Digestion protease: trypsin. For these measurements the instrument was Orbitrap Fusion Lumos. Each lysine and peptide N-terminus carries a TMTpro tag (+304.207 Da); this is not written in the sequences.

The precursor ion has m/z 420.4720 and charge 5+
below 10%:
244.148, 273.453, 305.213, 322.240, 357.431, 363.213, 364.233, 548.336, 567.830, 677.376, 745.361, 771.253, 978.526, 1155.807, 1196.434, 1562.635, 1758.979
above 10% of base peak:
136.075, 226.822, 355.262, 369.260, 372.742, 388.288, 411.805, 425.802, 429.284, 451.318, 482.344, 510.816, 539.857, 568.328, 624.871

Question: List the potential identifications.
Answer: KLLDYLHRK (confident, 99%)

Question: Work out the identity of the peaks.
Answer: [(369.260, "b1++"), (425.802, "b2++"), (568.328, "y6++"), (372.742, "y3++"), (429.284, "y4++"), (510.816, "y5++"), (136.075, "imm Y"), (539.857, "b4++"), (451.318, "y1+"), (624.871, "y7++"), (482.344, "b3++"), (305.213, "cleaved tag"), (364.233, "y3-NH3++")]

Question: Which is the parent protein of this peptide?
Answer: Small ribosomal subunit protein uS15 (rpsO, Q6MMS3), residues 65 to 73.

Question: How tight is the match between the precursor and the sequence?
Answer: Taking 420.4722 as the calculated m/z, the error equals -0.4 ppm.

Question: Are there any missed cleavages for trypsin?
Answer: 2, namely after K1 and R8.

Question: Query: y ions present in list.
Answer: y1, y3, y4, y5, y6 and y7.